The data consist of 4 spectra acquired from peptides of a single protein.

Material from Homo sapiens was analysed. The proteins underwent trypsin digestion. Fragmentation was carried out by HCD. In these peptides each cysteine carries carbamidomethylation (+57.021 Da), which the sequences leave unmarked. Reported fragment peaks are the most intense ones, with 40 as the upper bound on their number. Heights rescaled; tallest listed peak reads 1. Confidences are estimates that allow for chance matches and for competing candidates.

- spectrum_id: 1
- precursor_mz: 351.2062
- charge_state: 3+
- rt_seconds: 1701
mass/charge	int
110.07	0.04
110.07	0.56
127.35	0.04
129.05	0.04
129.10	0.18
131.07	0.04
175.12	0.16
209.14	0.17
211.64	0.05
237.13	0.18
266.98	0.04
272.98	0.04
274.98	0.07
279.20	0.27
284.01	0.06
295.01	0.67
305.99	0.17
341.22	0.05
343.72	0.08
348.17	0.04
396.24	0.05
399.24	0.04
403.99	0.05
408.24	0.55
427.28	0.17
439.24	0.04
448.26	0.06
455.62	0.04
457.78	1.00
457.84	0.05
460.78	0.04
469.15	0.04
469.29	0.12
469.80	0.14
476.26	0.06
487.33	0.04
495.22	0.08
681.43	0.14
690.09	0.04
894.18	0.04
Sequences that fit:
  HVEELLRR, probability 99%
Labelled peaks: b2-H2O^2+ (110.07) | imm H (110.07) | y1 (175.12) | a2 (209.14) | b2 (237.13) | y4^2+ (279.20) | y5^2+ (343.72) | b3-H2O (348.17) | y6-H2O^2+ (399.24) | y6^2+ (408.24) | y3-NH3 (427.28) | b7^2+ (439.24) | y7^2+ (457.78) | b4 (495.22)

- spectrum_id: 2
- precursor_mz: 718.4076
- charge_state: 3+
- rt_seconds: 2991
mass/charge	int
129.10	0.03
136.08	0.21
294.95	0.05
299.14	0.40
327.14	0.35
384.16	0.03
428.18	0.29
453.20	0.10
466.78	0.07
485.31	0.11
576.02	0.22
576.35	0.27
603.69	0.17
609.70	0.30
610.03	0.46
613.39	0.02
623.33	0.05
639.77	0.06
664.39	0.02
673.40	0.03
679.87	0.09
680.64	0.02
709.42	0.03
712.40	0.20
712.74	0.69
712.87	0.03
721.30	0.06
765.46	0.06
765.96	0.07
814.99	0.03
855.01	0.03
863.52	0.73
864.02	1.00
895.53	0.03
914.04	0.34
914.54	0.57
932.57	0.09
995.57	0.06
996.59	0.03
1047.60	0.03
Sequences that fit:
  YYTPVLAKAVDGYVKPQIK, probability 99%
Labelled peaks: y1-H2O (129.10) | imm Y (136.08) | a2 (299.14) | b2 (327.14) | b3 (428.18) | y8^2+ (466.78) | y4 (485.31) | y16^3+ (576.02) | y16^3+ iso1 (576.35) | y17^3+ (609.70) | y17^3+ iso1 (610.03) | y12-H2O^2+ (664.39) | y12^2+ (673.40) | p-NH3^3+ (712.74) | y14^2+ (765.46) | y14^2+ iso1 (765.96) | y15^2+ (814.99) | y16-NH3^2+ (855.01) | y16^2+ (863.52) | y16^2+ iso1 (864.02) | y17^2+ (914.04) | y17^2+ iso1 (914.54) | y8 (932.57) | y18^2+ (995.57)

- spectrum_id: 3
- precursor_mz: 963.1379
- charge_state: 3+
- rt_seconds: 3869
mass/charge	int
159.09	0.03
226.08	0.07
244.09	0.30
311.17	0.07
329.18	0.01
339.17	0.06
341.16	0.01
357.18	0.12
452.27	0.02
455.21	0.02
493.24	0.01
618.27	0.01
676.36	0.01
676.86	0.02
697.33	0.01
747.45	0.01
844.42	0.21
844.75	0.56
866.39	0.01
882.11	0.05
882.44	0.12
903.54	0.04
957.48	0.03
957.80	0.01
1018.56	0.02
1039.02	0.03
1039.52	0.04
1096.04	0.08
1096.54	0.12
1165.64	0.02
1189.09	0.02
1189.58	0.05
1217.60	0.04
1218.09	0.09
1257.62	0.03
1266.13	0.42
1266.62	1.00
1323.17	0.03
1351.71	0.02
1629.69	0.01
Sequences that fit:
  ENLPGWNYTFWQWFDGVMEVLKK, probability 99%
Labelled peaks: imm W (159.09) | b2-H2O (226.08) | b2 (244.09) | a3 (329.18) | b3-H2O (339.17) | internal PGW (341.16) | b3 (357.18) | y8^2+ (452.27) | internal PGWN (455.21) | b5-H2O (493.24) | internal PGWNY (618.27) | y11^2+ (676.36) | y11^2+ iso1 (676.86) | b6 (697.33) | y6 (747.45) | y20^3+ (844.42) | y20^3+ iso1 (844.75) | y21^3+ (882.11) | y21^3+ iso1 (882.44) | y8 (903.54) | y15^2+ (957.48) | y9 (1018.56) | y16^2+ (1039.02) | y16^2+ iso1 (1039.52) | y17^2+ (1096.04) | y17^2+ iso1 (1096.54) | y10 (1165.64) | y18^2+ (1189.09) | y18^2+ iso1 (1189.58) | y19^2+ (1217.60) | y19^2+ iso1 (1218.09) | y20-NH3^2+ (1257.62) | y20^2+ (1266.13) | y11 (1351.71)

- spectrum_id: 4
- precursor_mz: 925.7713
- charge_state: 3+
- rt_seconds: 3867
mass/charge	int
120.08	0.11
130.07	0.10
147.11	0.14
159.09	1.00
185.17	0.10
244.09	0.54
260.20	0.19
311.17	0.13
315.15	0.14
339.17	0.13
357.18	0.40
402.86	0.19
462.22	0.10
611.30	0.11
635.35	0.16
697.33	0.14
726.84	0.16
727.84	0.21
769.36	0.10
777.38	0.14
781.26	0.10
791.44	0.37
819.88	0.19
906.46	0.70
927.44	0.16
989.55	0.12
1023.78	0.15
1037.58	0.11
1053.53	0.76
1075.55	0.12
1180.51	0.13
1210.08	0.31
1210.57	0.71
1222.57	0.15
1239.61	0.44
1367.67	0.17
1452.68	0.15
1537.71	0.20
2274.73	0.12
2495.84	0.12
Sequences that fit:
  ENLPGWNYTFWQWFDGVM[+15.9949]EVLK, probability 99%
Labelled peaks: imm F (120.08) | y1 (147.11) | imm W (159.09) | b2 (244.09) | y2 (260.20) | internal WQ (315.15) | b3-H2O (339.17) | b3 (357.18) | internal FWQ (462.22) | y10-H2O^2+ (611.30) | y5 (635.35) | b6 (697.33) | y12^2+ (777.38) | y7 (791.44) | y8 (906.46) | y9 (1053.53) | y19^2+ (1210.08) | y19^2+ iso1 (1210.57) | b10 (1222.57) | y10 (1239.61) | y11 (1367.67)

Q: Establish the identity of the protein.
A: Signal transducer and activator of transcription 5A (STAT5A, P42229).

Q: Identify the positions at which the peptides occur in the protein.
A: ENLPGWNYTFWQWFDGVMEVLK (561-582), ENLPGWNYTFWQWFDGVMEVLKK (561-583), YYTPVLAKAVDGYVKPQIK (682-700), HVEELLRR (763-770).

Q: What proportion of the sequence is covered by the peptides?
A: 6% (50 of 794 residues).